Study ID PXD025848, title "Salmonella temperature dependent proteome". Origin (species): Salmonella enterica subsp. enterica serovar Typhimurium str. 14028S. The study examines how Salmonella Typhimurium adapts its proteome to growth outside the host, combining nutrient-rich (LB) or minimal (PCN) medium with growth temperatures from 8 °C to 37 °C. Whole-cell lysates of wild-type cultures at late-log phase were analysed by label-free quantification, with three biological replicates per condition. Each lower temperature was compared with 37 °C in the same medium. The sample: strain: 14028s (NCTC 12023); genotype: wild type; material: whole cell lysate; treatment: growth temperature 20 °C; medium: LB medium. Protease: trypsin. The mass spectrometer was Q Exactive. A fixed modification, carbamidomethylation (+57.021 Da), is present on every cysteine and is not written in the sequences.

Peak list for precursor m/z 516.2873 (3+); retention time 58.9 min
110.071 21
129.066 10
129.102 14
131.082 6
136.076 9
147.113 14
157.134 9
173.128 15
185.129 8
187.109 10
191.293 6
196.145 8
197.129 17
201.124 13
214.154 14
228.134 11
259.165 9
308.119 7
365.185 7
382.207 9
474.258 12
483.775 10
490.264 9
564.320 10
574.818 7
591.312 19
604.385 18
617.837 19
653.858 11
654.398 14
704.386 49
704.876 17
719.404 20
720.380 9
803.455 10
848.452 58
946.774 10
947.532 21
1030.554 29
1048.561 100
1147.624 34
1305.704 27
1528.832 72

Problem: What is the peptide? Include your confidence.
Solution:
1. QLASVTVEDSRTLK (prob. 99%)

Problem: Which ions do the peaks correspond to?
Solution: y1-18 129.10, y1 147.11, internal LA-28 157.13, internal VT-28 173.13, internal LA 185.13, internal SV 187.11, internal VT 201.12, a2 214.15, b4-18 382.21, y8^2 474.26, y5 604.39, y11^2 617.84, y6 719.40, y7 848.45, y8 947.53, y9-18 1030.55, y9 1048.56, y10 1147.62, y12 1305.70

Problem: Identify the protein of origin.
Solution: Ribosome-recycling factor (frr, P66738, Salmonella typhimurium), residues 53 to 66; it is shared, with other genes numbering 2.

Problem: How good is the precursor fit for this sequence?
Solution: Using the theoretical m/z of 516.2860, one obtains an error of +2.5 ppm.

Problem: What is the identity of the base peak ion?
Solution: That's y9 at m/z 1048.561, in other words the last 9 residues (TVEDSRTLK), charge 1+.